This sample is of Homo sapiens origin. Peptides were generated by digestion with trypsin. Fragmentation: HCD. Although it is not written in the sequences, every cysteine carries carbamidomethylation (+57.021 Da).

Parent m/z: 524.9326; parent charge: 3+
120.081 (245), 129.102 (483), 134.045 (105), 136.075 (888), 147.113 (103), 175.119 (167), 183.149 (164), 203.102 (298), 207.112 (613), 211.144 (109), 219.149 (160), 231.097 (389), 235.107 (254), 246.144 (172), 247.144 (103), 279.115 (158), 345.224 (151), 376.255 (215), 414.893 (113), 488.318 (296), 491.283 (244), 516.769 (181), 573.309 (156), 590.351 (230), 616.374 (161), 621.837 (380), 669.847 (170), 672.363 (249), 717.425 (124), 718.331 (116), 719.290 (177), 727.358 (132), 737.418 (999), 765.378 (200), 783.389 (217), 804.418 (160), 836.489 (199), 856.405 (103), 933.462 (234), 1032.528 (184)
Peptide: YATGENTVFVDTKK
Probability: 99%
PTMs: none
Elemental formula: C70H109N17O24
Error: -4.6 ppm
Order taken from the database: Y1-A2, T3-T7, T12-K13
Peak labels: 147.113: y1 | 376.255: y3 | 491.283: y4 | 246.144: y4++ | 590.351: y5 | 737.418: y6 | 836.489: y7 | 669.847: y12++ | 235.107: b2 | 129.102: y1-H2O | 207.112: a2 | 219.149: internal VF-CO | 247.144: internal VF | 120.081: imm F | 136.075: imm Y